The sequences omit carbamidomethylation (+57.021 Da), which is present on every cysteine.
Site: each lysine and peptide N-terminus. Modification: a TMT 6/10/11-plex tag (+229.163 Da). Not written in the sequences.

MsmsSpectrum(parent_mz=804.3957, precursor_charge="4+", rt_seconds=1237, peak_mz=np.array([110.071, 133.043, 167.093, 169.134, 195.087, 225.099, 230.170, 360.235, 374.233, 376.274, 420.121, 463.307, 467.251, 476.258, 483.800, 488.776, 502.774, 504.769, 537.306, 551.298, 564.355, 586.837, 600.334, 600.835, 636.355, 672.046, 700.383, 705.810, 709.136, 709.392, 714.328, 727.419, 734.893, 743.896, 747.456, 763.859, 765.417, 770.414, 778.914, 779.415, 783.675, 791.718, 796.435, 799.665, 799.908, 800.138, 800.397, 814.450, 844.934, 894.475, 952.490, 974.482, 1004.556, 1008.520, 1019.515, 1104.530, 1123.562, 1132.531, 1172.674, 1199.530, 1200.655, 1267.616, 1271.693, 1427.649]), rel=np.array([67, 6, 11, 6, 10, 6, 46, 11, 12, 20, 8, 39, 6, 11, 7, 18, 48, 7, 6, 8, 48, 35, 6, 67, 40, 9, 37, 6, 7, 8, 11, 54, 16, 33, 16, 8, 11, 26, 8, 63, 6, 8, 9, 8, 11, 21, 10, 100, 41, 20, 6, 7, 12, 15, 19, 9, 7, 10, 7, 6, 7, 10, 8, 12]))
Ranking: {"CKPCPVAQSAMVCGSDGHSYTSK": "99%"}
Modified residues: only the fixed ones
Molecular formula: C126[13C]12H223N34[15N]3O42S4
Monoisotopic mass: 3213.5648 Da
Precursor mass error: -3.4 ppm
Bond coverage: 19 of 22
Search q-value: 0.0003
Protein: Testican-1 (SPOCK1, Q08629)
Protein positions: 136-158
Neutral mass: 3213.554 Da
Residues the ladder does not order: C1-K2, P3-C4, G14-S15
Matched peaks: 376.274 [y(1)] | 463.307 [y(2)] | 564.355 [y(3)] | 727.419 [y(4)] | 814.450 [y(5)] | 476.258 [y(6)^2] | 1008.520 [y(7)] | 504.769 [y(7)^2] | 1123.562 [y(8)] | 1267.616 [y(10)] | 1427.649 [y(11)] | 714.328 [y(11)^2] | 763.859 [y(12)^2] | 747.456 [b(2)] | 374.233 [b(2)^2] | 1004.556 [b(4)] | 502.774 [b(4)^2] | 551.298 [b(5)^2] | 1200.655 [b(6)] | 600.835 [b(6)^2] | 1271.693 [b(7)] | 636.355 [b(7)^2] | 700.383 [b(8)^2] | 743.896 [b(9)^2] | 779.415 [b(10)^2] | 844.934 [b(11)^2] | 894.475 [b(12)^2] | 974.482 [b(13)^2] | 1132.531 [b(17)^2] | 796.435 [y(5)-H2O] | 467.251 [y(6)-H2O^2] | 705.810 [y(11)-NH3^2] | 734.893 [b(9)-H2O^2] | 770.414 [b(10)-H2O^2] | 1172.674 [a(6)] | 799.908 [p-H2O^4] | 800.138 [p-NH3^4] | 167.093 [internal-GH-CO] | 195.087 [internal-GH] | 225.099 [internal-HS] | 420.121 [internal-CGSD] | 110.071 [immonium H] | 133.043 [immonium C(cam)] | 230.170 [cleaved tag]

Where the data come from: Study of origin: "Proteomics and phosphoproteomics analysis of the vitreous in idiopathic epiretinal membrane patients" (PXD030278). The analysed material came from Homo sapiens. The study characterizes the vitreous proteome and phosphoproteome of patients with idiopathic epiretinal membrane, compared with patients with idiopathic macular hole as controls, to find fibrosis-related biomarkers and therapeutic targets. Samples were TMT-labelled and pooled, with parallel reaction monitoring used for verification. Conditions of this sample: material: vitreous humor. Cleavage enzyme: trypsin. Note that the data were acquired on Orbitrap Exploris 480 with HCD fragmentation.